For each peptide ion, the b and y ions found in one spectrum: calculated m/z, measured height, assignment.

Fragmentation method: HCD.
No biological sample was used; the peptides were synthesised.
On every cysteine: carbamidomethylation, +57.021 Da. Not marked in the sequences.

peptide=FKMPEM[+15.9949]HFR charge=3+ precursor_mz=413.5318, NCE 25
<pre>
175.12:9 [y(1)]
230.13:6 [y(3) 2+]
276.17:19 [b(2)]
303.64:6 [y(4) 2+]
322.19:12 [y(2)]
407.21:7 [b(3)]
416.69:62 [y(6) 2+]
459.25:12 [y(3)]
482.21:100 [y(7) 2+]
546.26:27 [y(8) 2+]
606.28:2 [y(4)]
633.31:2 [b(5)]
735.32:6 [y(5)]
832.38:16 [y(6)]
</pre>

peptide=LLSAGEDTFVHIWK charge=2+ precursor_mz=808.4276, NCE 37
<pre>
147.11:38 [y(1)]
227.18:100 [b(2)]
314.21:36 [b(3)]
333.19:86 [y(2)]
446.28:20 [y(3)]
583.34:80 [y(4)]
682.40:15 [y(5)]
829.47:11 [y(6)]
930.52:17 [y(7)]
1045.55:19 [y(8)]
1231.61:23 [y(10)]
1389.68:20 [y(12)]
</pre>

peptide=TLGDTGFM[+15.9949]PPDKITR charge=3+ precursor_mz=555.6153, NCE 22
<pre>
175.12:1 [y(1)]
215.14:21 [b(2)]
272.16:2 [b(3)]
387.19:3 [b(4)]
413.74:1 [y(7) 2+]
487.26:1 [y(8) 2+]
488.24:2 [b(5)]
517.35:1 [y(4)]
545.26:1 [b(6)]
560.79:2 [y(9) 2+]
589.31:10 [y(10) 2+]
639.83:12 [y(11) 2+]
697.34:6 [y(12) 2+]
725.85:100 [y(13) 2+]
782.40:1 [y(14) 2+]
826.48:3 [y(7)]
973.51:1 [y(8)]
</pre>

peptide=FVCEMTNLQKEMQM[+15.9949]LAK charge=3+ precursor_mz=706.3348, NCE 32
<pre>
147.11:32 [y(1)]
218.15:8 [y(2)]
247.14:33 [b(2)]
331.23:6 [y(3)]
407.17:17 [b(3)]
478.27:5 [y(4)]
497.76:4 [y(8) 2+]
606.33:8 [y(5)]
725.87:18 [y(12) 2+]
737.37:8 [y(6)]
791.39:32 [y(13) 2+]
855.91:36 [y(14) 2+]
866.41:7 [y(7)]
935.93:100 [y(15) 2+]
985.46:6 [y(16) 2+]
994.51:14 [y(8)]
1122.56:9 [y(9)]
</pre>

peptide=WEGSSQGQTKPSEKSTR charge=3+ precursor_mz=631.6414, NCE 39
<pre>
175.12:12 [y(1)]
402.71:10 [y(7) 2+]
491.29:15 [y(4)]
717.37:7 [y(13) 2+]
760.89:10 [y(14) 2+]
789.40:40 [y(15) 2+]
804.42:100 [y(7)]
853.92:19 [y(16) 2+]
932.52:15 [y(8)]
1033.56:16 [y(9)]
1218.64:9 [y(11)]
</pre>